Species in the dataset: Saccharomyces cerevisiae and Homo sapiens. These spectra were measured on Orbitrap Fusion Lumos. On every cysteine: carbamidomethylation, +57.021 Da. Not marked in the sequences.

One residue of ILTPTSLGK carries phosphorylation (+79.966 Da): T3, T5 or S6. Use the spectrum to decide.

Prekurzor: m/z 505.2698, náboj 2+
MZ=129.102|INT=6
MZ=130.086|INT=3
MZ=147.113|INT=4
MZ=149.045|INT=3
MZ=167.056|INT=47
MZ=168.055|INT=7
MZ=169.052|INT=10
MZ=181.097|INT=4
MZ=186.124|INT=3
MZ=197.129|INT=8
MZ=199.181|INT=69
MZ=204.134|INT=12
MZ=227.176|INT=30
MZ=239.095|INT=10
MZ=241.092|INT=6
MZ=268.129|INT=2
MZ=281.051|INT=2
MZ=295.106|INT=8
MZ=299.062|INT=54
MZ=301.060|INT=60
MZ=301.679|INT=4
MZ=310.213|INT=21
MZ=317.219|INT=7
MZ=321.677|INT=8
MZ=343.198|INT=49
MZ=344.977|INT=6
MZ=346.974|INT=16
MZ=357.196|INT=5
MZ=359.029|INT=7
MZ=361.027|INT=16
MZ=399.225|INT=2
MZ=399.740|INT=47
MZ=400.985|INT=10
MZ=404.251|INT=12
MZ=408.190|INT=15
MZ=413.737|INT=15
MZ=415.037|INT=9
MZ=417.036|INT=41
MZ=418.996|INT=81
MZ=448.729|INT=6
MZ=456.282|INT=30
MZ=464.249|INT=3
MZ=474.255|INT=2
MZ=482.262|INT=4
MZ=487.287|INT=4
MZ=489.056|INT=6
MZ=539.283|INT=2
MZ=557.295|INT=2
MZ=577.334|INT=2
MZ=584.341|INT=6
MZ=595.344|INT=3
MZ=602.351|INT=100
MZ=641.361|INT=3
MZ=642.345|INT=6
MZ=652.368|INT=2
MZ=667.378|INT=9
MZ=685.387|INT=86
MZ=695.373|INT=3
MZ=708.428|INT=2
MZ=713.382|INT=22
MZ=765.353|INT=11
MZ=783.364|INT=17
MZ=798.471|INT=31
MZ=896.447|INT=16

T3 is the site: ILT[+79.9663]PTSLGK. A modification at T3 accounts for y(6)++ at 301.679, b(3) at 408.190 and y(6) at 602.351, whereas one at T5 does not. y(4) at 404.251, b(3) at 408.190 and y(6) at 602.351 will fit T3 but will not fit S6.

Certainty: secure
Fragment assignments: 602.351 y(6); 685.387 y(7)-H3PO4; 199.181 a(2); 343.198 y(7)-H3PO4++; 399.740 y(8)-H3PO4++; 798.471 y(8)-H3PO4; 227.176 b(2); 456.282 precursor-H3PO4++; 310.213 b(3)-H3PO4; 783.364 y(7); 896.447 y(8); 408.190 b(3); 204.134 y(2); 404.251 y(4); 765.353 y(7)-H2O; 295.106 LT[+79.9663] internal; 317.219 y(3); 448.729 y(8)++; 584.341 y(6)-H2O; 129.102 y(1)-H2O; 147.113 y(1); 487.287 y(5)-H2O; 301.679 y(6)++; 186.124 y(2)-H2O; 595.344 b(6)-H3PO4; 130.086 y(1)-NH3; 708.428 b(7)-H3PO4; 399.225 PTSL internal